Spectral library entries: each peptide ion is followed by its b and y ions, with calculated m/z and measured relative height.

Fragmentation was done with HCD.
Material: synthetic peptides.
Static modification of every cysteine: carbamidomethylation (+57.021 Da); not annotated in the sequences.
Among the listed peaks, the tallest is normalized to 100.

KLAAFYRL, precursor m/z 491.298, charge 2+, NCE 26
242.1863	10.0 (b2)
313.2234	5.0 (b3)
384.2605	3.0 (b4)
425.7503	3.0 (b7(2+))
451.2664	4.0 (y3)
531.3289	1.0 (b5)
598.3348	11.0 (y4)
669.3719	21.0 (y5)
740.4090	100.0 (y6)
853.4930	61.0 (y7)

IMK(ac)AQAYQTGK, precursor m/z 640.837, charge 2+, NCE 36
147.1128	12.0 (y1)
204.1343	28.0 (y2)
245.1318	19.0 (b2)
305.1819	68.0 (y3)
398.2034	10.0 (y7(2+))
415.2374	69.0 (b3)
433.2405	33.0 (y4)
486.2745	6.0 (b4)
518.7747	5.0 (y9(2+))
584.2950	1.0 (y10(2+))
596.3038	50.0 (y5)
667.3409	53.0 (y6)
685.3702	3.0 (b6)
795.3995	39.0 (y7)
848.4335	7.0 (b7)
866.4366	100.0 (y8)
1036.5422	38.0 (y9)
1167.5826	9.0 (y10)

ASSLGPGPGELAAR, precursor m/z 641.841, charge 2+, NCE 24
159.0764	3.0 (b2)
175.1190	4.0 (y1)
246.1084	9.0 (b3)
246.1561	5.0 (y2)
317.1932	5.0 (y3)
357.2007	3.0 (y7(2+))
359.1925	10.0 (b4)
385.7114	2.0 (y8(2+))
416.2140	24.0 (b5)
430.2773	6.0 (y4)
434.2378	74.0 (y9(2+))
462.7485	66.0 (y10(2+))
519.2905	23.0 (y11(2+))
559.3198	2.0 (y5)
562.8066	20.0 (y12(2+))
570.2882	4.0 (b7)
606.3226	4.0 (y13(2+))
616.3413	2.0 (y6)
713.3940	21.0 (y7)
770.4155	9.0 (y8)
853.4050	1.0 (b10)
867.4683	100.0 (y9)
924.4897	82.0 (y10)
966.4891	1.0 (b11)
1037.5739	3.0 (y11)
1108.5634	1.0 (b13)
1124.6058	2.0 (y12)

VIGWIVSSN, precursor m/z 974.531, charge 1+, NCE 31
133.0608	4.0 (y1)
213.1598	23.0 (b2)
220.0928	9.0 (y2)
270.1812	18.0 (b3)
307.1248	11.0 (y3)
406.1932	7.0 (y4)
456.2605	100.0 (b4)
519.2773	7.0 (y5)
569.3446	37.0 (b5)
668.4130	9.0 (b6)

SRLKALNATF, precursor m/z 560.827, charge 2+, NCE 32
166.0863	58.0 (y1)
244.1404	17.0 (b2)
267.1339	100.0 (y2)
278.6819	2.0 (b5(2+))
335.2239	9.0 (b6(2+))
338.1711	5.0 (y3)
357.2245	14.0 (b3)
392.2454	19.0 (b7(2+))
427.7640	53.0 (b8(2+))
439.2607	2.0 (y8(2+))
452.2140	2.0 (y4)
478.2878	69.0 (b9(2+))
485.3195	33.0 (b4)
556.3566	33.0 (b5)
565.2980	1.0 (y5)
636.3351	2.0 (y6)
669.4406	43.0 (b6)
764.4301	1.0 (y7)
783.4835	41.0 (b7)
854.5207	41.0 (b8)
877.5142	2.0 (y8)
955.5684	7.0 (b9)

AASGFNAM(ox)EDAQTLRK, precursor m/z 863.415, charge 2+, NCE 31
143.0815	15.0 (b2)
147.1128	6.0 (y1)
230.1135	18.0 (b3)
287.1350	16.0 (b4)
303.2139	30.0 (y2)
416.2980	16.0 (y3)
434.2034	26.0 (b5)
517.3456	44.0 (y4)
548.2463	22.0 (b6)
589.7953	18.0 (y10(2+))
619.2834	24.0 (b7)
645.4042	33.0 (y5)
646.8168	42.0 (y11(2+))
716.4413	100.0 (y6)
720.3510	28.0 (y12(2+))
748.8618	37.0 (y13(2+))
792.3777	73.0 (y14(2+))
827.8963	7.0 (y15(2+))
960.5109	74.0 (y8)
1010.3884	7.0 (b10)
1107.5463	69.0 (y9)
1178.5834	66.0 (y10)
1292.6263	64.0 (y11)

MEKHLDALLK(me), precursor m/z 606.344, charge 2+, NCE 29
161.1284	12.0 (y1)
261.0904	12.0 (b2)
274.2125	3.0 (y2)
389.1853	10.0 (b3)
412.2554	42.0 (y7(2+))
458.3337	21.0 (y4)
476.3029	55.0 (y8(2+))
526.2442	4.0 (b4)
540.8242	19.0 (y9(2+))
573.3607	22.0 (y5)
639.3283	6.0 (b5)
686.4447	49.0 (y6)
754.3552	9.0 (b6)
823.5036	100.0 (y7)
938.4764	3.0 (b8)
951.5986	20.0 (y8)
1051.5604	8.0 (b9)
1080.6411	4.0 (y9)